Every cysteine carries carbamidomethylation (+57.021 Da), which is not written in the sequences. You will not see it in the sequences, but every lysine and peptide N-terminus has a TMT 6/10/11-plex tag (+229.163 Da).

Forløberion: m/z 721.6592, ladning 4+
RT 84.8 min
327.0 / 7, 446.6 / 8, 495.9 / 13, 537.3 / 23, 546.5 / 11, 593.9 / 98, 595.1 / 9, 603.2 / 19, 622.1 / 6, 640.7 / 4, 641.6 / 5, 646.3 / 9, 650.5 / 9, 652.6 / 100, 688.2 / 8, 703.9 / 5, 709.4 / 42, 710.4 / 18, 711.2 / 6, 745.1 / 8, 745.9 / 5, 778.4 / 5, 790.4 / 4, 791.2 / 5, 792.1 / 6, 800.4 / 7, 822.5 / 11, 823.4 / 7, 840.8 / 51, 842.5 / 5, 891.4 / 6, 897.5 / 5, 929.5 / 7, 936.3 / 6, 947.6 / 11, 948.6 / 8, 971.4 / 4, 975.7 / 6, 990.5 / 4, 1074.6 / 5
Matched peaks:
495.9  b8²⁺
537.3  y5-H2O
546.5  b9²⁺
603.2  b10²⁺
622.1  b4
646.3  y12²⁺
652.6  y6
709.4  y7
710.4  y7 13C
778.4  b6
791.2  y14²⁺
822.5  y8
823.4  y8 13C
840.8  y15²⁺
891.4  b7
947.6  y17²⁺
990.5  b8
Top candidate: FSSAVGLVTIVECCPVLLGPPLLGR
Certainty: 90%
Alternatives: none close
Precursor mass error: +3.9 ppm | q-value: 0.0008 | Taxon: Homo sapiens | Observed mass: 2882.608 Da

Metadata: Species: Homo sapiens. Experimental condition: material: cells (streptavidin-enriched proximity-labeled proteins); genotype: doxycycline-inducible AT1R-APEX overexpression; extract: biotin-streptavidin enrichment; method: TMT multiplexed labeling, Orbitrap. Protease for the digest: trypsin. Peptides were fragmented with CID. MS2 resolution: low (0.5 m/z tolerance).